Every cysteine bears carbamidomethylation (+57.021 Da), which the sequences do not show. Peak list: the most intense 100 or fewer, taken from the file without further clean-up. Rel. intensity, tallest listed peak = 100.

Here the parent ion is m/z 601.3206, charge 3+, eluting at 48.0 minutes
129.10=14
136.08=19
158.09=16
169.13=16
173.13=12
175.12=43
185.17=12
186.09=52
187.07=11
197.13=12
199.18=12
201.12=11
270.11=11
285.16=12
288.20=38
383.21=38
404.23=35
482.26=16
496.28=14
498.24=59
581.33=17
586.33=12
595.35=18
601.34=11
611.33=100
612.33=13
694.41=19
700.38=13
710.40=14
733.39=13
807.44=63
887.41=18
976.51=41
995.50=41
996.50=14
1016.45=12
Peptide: IPDGLVVGEDPVLDAHR
Probability: 0.99
Formula: C79H128N22O26 | Calculated monoisotopic mass: 1800.9370 Da | Precursor error: +1.6 ppm | Explained intensity: 65% | Cleavages seen: 9 of 16 | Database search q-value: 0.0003 | Precursor neutral mass: 1800.940 Da
Peak assignments:
175.12 → y1 +R
383.21 → y3 +AH
498.24 → y4 +D
611.33 → y5 +L
710.40 → y6 +V
807.44 → y7 +P
404.23 → y7 2+
496.28 → b5
595.35 → b6 +V
694.41 → b7 +V
995.50 → b10 +GED
158.09 → y1-NH3
169.13 → PV-CO internal
187.07 → GE internal
197.13 → PV internal
270.11 → PDG internal
482.26 → PDGLV internal
581.33 → PDGLVV internal
612.33 → y5 iso1
996.50 → b10 iso1

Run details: Sample details: organism: biofilm bacterial community (Sphingomonas, Caulobacter, Acidovorax); material: biofilm scraped from pool wall; setting: storage pool for radioactive materials in a nuclear facility. Digest: trypsin. MS/MS acquired on Q Exactive HF.